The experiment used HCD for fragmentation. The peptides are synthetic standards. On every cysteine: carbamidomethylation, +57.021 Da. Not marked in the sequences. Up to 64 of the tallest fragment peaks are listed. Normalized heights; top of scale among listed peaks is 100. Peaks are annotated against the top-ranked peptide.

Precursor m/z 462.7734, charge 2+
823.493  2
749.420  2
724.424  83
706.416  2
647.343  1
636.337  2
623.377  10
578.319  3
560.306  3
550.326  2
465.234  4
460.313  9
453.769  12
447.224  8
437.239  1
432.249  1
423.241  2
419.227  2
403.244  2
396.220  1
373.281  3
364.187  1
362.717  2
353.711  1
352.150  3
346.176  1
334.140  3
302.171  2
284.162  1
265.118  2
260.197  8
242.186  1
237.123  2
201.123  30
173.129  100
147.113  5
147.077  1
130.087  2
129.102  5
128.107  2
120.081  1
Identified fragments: y1 +K (147.11); y2 +L (260.20); y3 +L (373.28); y4 +S (460.31); y5 +Y (623.38); y6 +T (724.42); y6^2+ (362.72); y7 +V (823.49); b2 +TV (201.12); b3 +T (302.17); b4 +Y (465.23); y1-H2O (129.10); y1-NH3 (130.09); y2-H2O (242.19); y6-H2O (706.42); y6-H2O^2+ (353.71); y7-H2O^2+ (403.24); b3-H2O (284.16); b4-H2O (447.22); b6-H2O (647.34); a2 (173.13); a4 (437.24); parent-H2O^2+ (453.77); TY-CO internal (237.12); TY internal (265.12); TYS-H2O internal (334.14); VTY-H2O internal (346.18); TYS internal (352.15); VTY internal (364.19)
Putative peptide: TVTYSLLK
P(correct): 99%
Not ruled out: nothing close
Chemical formula: C43H73N9O13
Monoisotopic mass: 923.5328 Da
Share of listed intensity explained: 93%
Bond coverage: 7 of 7
Residues the ladder does not order: none